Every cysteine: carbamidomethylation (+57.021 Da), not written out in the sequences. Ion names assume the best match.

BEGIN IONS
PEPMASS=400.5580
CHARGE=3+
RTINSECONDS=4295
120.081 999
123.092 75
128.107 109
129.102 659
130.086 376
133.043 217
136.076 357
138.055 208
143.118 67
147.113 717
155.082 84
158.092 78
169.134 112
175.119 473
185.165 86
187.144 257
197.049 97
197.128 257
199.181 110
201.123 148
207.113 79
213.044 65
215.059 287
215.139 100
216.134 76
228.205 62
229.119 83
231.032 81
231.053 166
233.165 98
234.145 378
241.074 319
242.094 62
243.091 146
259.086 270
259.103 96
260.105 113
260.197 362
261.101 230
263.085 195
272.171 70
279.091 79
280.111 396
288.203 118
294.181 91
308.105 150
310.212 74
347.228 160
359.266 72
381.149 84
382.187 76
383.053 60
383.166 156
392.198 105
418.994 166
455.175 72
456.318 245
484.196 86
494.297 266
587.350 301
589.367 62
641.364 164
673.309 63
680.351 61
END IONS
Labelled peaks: 147.113 y1 +K, 260.197 y2 +L, 359.266 y3 +V, 456.318 y4 +P, 484.196 b4, 129.102 y1-H2O, 130.086 y1-NH3, 155.082 b2-CH4SO, 680.351 b6-CH4SO, 310.212 internal LPV, 120.081 imm. F
Best hit: AM(+15.99)QHFLPVLK (confidence 98%)
PTMs: oxidation on M2 | Elemental formula: C56H90N14O13S | Theoretical neutral mass: 1198.6533 Da | Precursor error: -0.9 ppm | Share of listed intensity explained: 31% | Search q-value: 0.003 | Species: Homo sapiens | Measured neutral mass: 1198.652 Da | Order taken from the database: A1-H4, F5-L6

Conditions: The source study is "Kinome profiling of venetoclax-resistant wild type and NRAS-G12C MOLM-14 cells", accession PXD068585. Source organism: Homo sapiens. The study asks how acute myeloid leukemia cells become resistant to venetoclax and gilteritinib, with RAS pathway stimulation as the suspected cause. Kinome profiling by multiplexed kinase inhibitor bead enrichment compared MOLM-14 cells with wild type or G12C-mutant NRAS, either treatment-naive or venetoclax resistant. Sample details: strain: MOLM-14; material: cells; genotype: NRAS G12C; extract: multiplexed kinase inhibitor bead enrichment. Cleaved with trypsin. MS2 spectra: HCD, acquired on Q Exactive HF.